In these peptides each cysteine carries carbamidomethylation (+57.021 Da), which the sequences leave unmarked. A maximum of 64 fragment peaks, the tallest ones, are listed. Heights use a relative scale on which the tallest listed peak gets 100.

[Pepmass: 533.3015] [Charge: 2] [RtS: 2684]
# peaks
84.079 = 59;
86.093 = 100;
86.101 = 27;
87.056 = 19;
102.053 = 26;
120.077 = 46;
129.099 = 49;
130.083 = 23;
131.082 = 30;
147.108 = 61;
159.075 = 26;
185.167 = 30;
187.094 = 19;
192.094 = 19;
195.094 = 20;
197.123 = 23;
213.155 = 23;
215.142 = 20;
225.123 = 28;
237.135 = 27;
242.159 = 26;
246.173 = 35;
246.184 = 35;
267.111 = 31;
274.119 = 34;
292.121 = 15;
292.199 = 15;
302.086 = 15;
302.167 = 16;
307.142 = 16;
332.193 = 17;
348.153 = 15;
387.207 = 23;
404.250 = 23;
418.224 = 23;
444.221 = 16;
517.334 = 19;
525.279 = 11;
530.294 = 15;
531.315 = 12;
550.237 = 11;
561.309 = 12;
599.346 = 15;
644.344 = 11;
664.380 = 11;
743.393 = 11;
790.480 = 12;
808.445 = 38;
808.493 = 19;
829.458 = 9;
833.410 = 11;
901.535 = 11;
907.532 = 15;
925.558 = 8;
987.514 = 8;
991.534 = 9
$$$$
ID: SAVGSFLGSLK - confident, 99%
Formula: C48H80N12O15
Monoisotopic mass: 1064.5866 Da
Mass error: +1.7 ppm
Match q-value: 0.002
Order taken from the database: S1-A2, G4-S5, G8-L10
Peaks accounted for: y1 147.108, y4 404.250, y5 517.334, y6 664.380, y8 808.445, y9 907.532, b2 159.075, y1-H2O 129.099, y1-NH3 130.083, y4-NH3 387.207, b7-H2O 644.344, a2 131.082, immonium K-NH3 84.079, immonium L/I 86.093, immonium F 120.077

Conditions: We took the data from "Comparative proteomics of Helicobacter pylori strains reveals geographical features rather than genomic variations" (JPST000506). The sample: organism: Helicobacter pylori. The protease used was trypsin.